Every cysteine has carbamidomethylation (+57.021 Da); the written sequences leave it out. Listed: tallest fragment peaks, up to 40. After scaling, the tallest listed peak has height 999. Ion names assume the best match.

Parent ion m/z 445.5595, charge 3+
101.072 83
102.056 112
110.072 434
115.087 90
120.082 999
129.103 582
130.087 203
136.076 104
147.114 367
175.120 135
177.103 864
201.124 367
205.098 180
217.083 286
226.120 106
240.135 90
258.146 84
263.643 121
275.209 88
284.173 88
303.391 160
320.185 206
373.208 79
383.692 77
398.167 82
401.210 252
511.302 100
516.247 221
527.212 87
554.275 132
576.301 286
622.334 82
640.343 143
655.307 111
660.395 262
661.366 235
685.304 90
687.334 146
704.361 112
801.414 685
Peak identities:
y1 147.114
y2 275.209
y5 576.301
y6 704.361
y7 801.414
y7++ 401.210
b2 205.098
y1-H2O 129.103
y1-NH3 130.087
y6-NH3 687.334
b5-H2O 516.247
a2 177.103
int. TD 217.083
int. PQ 226.120
int. EK-H2O 240.135
int. EK 258.146
int. PQGD 398.167
int. PQGDE 527.212
int. PQGDEK 655.307
Imm-Q 101.072
Imm-E 102.056
Imm-F 120.082
Possible peptides:
- GFTDIPQGDEKK (prob. 99%)
Elemental formula: C58H91N15O21
Theoretical neutral mass: 1333.6514 Da
Precursor mass error: +3.9 ppm
Bond coverage: 6 of 11
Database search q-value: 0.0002
Measured neutral mass: 1333.657 Da

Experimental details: The sample material stems from Drosophila melanogaster. Protein digestion was performed with trypsin. Fragmentation | HCD.